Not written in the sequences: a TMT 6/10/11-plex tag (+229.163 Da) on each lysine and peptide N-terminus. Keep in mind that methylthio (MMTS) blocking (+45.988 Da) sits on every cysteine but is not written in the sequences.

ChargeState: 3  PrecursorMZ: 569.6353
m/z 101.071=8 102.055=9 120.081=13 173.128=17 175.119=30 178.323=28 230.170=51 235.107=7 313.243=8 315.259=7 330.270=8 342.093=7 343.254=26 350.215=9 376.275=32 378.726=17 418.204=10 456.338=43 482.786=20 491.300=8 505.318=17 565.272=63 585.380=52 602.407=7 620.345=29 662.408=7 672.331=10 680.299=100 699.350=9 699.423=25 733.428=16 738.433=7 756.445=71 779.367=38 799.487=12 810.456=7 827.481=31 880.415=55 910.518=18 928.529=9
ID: LLENGATVDFQDR 0.99
PTMs: only the fixed ones
Elemental formula: C71[13C]4H120N19[15N]O25
Precursor mass error: +0.2 ppm
Intensity explained: 73%
Protein match: Ankyrin repeat domain-containing protein 2 (Ankrd2, Q9WV06)
Taxon: Mus musculus
Residues whose order the peaks leave open: Q11-D12
Fragment assignments: y5 680.299, b5 756.445, y4 565.272, y7 880.415, b3 585.380, tag ion 230.170, b2 456.338, y6 779.367, b6 827.481, y1 175.119, b1 343.254, b4 699.423, b7-H2O 910.518, imm F 120.081, a6 799.487, y3 418.204, b7 928.529, imm E 102.055, imm Q 101.071, b5-H2O 738.433, b6-NH3 810.456, a1 315.259

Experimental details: Taxonomy: Mus musculus. The study asks how the natural compound Corylin delays aging in mice, using proteome, phosphoproteome and lysine acetylome profiling of quadriceps, kidney and liver from male and female mice. Young, aged, and aged Corylin-treated mice are compared, with samples multiplexed by TMT 10-plex labeling alongside a pooled reference channel. These runs are the phosphoproteome part. Proteolytic enzyme: trypsin. MS instrument: Orbitrap Fusion Lumos.